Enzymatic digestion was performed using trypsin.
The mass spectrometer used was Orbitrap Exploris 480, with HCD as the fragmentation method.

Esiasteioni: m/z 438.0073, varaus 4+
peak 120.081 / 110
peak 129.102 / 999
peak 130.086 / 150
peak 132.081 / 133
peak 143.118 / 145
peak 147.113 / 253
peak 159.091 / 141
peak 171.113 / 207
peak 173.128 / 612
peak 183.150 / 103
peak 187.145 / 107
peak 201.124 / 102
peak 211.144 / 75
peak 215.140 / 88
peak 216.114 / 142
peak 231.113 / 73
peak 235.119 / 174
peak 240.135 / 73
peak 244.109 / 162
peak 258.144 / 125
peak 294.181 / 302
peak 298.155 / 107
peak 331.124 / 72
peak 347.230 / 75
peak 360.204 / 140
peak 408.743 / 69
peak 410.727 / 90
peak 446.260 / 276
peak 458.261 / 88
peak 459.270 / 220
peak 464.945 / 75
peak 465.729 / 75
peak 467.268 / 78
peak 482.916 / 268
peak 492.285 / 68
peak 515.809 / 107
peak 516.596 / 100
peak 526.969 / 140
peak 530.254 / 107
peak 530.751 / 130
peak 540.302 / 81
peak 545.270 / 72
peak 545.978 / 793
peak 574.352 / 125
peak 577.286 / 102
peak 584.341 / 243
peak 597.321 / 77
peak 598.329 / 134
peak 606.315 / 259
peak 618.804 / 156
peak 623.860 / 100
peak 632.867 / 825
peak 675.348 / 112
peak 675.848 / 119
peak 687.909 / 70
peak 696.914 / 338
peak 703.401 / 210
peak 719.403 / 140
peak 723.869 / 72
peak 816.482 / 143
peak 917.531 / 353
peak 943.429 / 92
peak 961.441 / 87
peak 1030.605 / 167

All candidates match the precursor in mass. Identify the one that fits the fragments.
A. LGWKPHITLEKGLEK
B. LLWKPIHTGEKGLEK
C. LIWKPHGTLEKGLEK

LGWKPHITLEKGLEK, choice A.

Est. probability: 0.99
Matched peaks: 129.10: y1-H2O | 130.09: y1-NH3 | 143.12: a2 | 147.11: y1 | 159.09: imm W | 171.11: b2 | 187.15: int IT-CO | 215.14: int IT | 216.11: int GW-CO | 235.12: int PH | 244.11: int GW | 258.14: y2-H2O | 360.20: b6 2+ | 408.74: y7 2+ | 446.26: y4 | 458.26: b8-H2O 2+ | 459.27: y8 2+ | 464.95: y12 3+ | 467.27: b8 2+ | 515.81: y9 2+ | 526.97: y13 3+ | 545.98: y14 3+ | 574.35: y5 | 584.34: y10 2+ | 623.86: y11-H2O 2+ | 632.87: y11 2+ | 687.91: y12-H2O 2+ | 696.91: y12 2+ | 703.40: y6 | 719.40: b6 | 816.48: y7 | 917.53: y8 | 1030.61: y9